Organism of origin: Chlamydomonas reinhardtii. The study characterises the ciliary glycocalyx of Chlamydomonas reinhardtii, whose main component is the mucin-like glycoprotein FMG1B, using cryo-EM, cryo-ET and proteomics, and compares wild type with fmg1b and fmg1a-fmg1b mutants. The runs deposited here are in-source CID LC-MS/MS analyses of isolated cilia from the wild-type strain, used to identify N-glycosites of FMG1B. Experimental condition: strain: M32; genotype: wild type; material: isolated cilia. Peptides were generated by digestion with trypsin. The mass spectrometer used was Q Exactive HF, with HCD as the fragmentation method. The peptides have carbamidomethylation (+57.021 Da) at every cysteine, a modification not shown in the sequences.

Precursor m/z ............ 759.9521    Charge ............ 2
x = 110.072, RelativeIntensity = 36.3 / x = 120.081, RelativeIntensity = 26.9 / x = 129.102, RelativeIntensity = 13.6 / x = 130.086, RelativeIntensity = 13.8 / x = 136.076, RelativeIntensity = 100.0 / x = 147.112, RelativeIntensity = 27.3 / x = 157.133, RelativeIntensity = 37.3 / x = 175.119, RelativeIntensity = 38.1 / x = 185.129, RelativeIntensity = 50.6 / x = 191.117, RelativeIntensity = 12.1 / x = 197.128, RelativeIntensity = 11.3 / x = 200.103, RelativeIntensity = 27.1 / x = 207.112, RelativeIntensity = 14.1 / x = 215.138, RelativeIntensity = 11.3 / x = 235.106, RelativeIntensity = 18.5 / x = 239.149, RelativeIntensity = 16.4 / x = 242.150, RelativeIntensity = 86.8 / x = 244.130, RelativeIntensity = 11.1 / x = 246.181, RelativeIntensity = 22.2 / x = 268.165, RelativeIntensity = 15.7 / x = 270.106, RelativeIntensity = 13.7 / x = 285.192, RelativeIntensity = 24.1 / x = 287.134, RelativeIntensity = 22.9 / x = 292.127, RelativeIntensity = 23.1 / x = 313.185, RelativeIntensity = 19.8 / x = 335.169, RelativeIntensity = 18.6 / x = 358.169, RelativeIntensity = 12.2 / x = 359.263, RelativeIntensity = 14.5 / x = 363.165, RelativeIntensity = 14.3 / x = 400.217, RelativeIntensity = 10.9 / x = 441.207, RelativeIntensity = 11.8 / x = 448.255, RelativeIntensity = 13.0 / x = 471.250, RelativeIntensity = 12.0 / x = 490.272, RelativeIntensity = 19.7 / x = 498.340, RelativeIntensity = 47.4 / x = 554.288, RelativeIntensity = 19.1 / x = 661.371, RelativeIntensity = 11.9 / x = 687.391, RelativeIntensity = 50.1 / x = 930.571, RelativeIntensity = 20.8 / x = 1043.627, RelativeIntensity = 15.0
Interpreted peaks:
| m/z | ion |
|---|---|
| 147.112 | y(1) +K |
| 246.181 | y(2) +V |
| 359.263 | y(3) +I |
| 930.571 | y(9) |
| 1043.627 | y(10) +L |
| 185.129 | b(2) +LA |
| 242.150 | b(3) +G |
| 313.185 | b(4) +A |
| 129.102 | y(1)-H2O |
| 130.086 | y(1)-NH3 |
| 157.133 | a(2) |
| 285.192 | a(4) |
| 197.128 | internal LT-H2O |
| 200.103 | internal AGA |
| 207.112 | internal AY-CO |
| 215.138 | internal LT |
| 235.106 | internal AY |
| 244.130 | internal TAA |
| 287.134 | internal ANT |
| 292.127 | internal GAY |
| 358.169 | internal TAAN |
| 363.165 | internal AGAY |
| 400.217 | internal ANTI |
| 136.076 | imm Y |
ID: LAGAYLTAANTIIVK
Certainty: confident, 99%
Other possibilities: -
Molecular formula: C70H119N17O20
Calculated monoisotopic mass: 1517.8817 Da
Error: +5.2 ppm
Bond coverage: 8 of 14
Order taken from the database: L1-A2, T7-I12